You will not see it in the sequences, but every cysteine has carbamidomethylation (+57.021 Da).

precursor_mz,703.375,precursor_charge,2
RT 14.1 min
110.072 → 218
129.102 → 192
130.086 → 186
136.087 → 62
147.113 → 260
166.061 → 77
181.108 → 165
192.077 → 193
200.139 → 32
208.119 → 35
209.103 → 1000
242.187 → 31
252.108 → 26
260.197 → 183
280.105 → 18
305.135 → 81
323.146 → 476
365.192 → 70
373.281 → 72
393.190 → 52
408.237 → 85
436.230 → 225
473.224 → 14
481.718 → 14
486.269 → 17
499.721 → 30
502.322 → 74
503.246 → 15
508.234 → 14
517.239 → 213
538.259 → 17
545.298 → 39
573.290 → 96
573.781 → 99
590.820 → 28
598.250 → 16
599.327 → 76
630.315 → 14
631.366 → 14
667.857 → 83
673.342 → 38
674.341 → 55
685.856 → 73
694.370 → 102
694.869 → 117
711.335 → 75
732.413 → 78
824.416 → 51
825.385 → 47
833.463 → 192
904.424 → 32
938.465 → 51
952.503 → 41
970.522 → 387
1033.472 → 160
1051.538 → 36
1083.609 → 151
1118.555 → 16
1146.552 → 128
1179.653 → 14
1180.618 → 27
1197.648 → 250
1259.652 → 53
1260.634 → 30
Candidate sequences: {"AHNIHTTEELLK": "high"}
Modifications: none
Monoisotopic mass: 1404.7361 Da
Matched intensity: 84%
Bonds covered: 11 of 11
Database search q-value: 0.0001
Source protein: Elongation factor Ts (tsf, P55975)
Residues: 104-115
Observed mass: 1404.735 Da
Fragment annotation: 209.10 [b2], 323.15 [b3], 970.52 [y8], 147.11 [y1], 1197.65 [y10], 436.23 [b4], 110.07 [imm(H)], 517.24 [b9++], 833.46 [y7], 129.10 [y1-H2O], 130.09 [y1-NH3], 260.20 [y2], 181.11 [a2], 1033.47 [b9], 1083.61 [y9], 1146.55 [b10], 694.87 [precursor-NH3++], 694.37 [precursor-H2O++], 573.78 [b10++], 573.29 [b5], 408.24 [a4], 667.86 [y11++], 305.14 [b3-H2O], 732.41 [y6], 599.33 [y10++], 502.32 [y4], 373.28 [y3], 365.19 [int HNI], 674.34 [b6], 952.50 [y8-H2O], 545.30 [a5], 904.42 [b8], 242.19 [y2-H2O], 1180.62 [y10-NH3], 252.11 [int HN], 1118.56 [a10], 631.37 [y5], 508.23 [b9-H2O++], 473.22 [int TEEL]

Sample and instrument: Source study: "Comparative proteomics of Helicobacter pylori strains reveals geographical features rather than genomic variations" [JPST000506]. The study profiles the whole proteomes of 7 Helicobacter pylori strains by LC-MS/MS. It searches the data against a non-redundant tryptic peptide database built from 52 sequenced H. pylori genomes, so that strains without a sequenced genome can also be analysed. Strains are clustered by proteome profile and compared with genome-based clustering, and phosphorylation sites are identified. The sample: organism: Helicobacter pylori. Digest: trypsin.